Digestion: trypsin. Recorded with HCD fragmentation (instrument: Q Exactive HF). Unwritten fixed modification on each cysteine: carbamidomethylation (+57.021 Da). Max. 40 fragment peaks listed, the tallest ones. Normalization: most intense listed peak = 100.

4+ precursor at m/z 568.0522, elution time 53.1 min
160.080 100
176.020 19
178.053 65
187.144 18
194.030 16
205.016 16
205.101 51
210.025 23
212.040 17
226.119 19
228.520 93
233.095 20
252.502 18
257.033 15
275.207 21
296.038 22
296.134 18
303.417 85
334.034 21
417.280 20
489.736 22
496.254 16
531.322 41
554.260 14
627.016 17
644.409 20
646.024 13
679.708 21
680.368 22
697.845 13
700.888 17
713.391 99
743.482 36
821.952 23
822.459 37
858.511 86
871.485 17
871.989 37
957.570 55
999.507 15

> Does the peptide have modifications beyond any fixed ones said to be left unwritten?
None to report.

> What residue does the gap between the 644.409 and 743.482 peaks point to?
Spacing 99.073 -> valine (V), residue mass 99.068.

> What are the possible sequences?
MTTGHVEIEADKVDVLNAAKK
Conf.: 0.99

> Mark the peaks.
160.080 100 ?
176.020 19 ?
178.053 65 ?
187.144 18 ?
194.030 16 ?
205.016 16 ?
205.101 51 a2
210.025 23 ?
212.040 17 ?
226.119 19 ?
228.520 93 ?
233.095 20 b2
252.502 18 ?
257.033 15 ?
275.207 21 y2
296.038 22 ?
296.134 18 TGH internal
303.417 85 ?
334.034 21 ?
417.280 20 y4
489.736 22 ?
496.254 16 ?
531.322 41 y5
554.260 14 ?
627.016 17 y17+++
644.409 20 y6
646.024 13 y18+++
679.708 21 y19+++
680.368 22 ?
697.845 13 b13-NH3++
700.888 17 y13++
713.391 99 y20+++
743.482 36 y7
821.952 23 y15++
822.459 37 y15++ isotope
858.511 86 y8
871.485 17 y16++
871.989 37 ?
957.570 55 y9
999.507 15 ?

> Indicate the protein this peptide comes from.
Uncharacterized protein, isoform A (Dvir\GJ17510, B4LQX8), residues 495 to 515.

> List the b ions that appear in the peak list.
b2.

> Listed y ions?
y2, y4, y5, y6, y7, y8, y9, y13, y15, y16, y17, y18, y19 and y20.